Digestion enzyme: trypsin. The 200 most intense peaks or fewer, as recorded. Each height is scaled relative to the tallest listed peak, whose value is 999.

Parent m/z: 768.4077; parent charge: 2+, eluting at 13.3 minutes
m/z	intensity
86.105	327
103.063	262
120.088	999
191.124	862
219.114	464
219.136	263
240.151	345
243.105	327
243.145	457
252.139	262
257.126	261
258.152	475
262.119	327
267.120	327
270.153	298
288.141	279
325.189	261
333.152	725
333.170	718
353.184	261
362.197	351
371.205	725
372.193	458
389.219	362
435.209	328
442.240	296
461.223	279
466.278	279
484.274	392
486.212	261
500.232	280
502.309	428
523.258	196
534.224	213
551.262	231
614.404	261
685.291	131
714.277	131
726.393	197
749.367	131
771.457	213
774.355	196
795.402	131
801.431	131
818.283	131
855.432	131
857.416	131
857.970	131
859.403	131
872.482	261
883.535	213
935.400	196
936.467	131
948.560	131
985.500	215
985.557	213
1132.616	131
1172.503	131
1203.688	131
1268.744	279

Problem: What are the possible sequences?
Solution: AFNAFLEQLLNQK (very high, 99%)

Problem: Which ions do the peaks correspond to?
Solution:
y3 389.219
y4 502.309
y7 872.482
y8 985.557
y9 1132.616
y10 1203.688
b2 219.114
b3 333.152
b5 551.262
y2-NH3 258.152
y3-H2O 371.205
y3-NH3 372.193
y6-NH3 726.393
y7-NH3 855.432
y8-H2O 2+ 484.274
b5-NH3 534.224
a2 191.124

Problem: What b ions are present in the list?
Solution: b2, b3 and b5.

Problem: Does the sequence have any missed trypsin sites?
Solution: Missed sites: 0.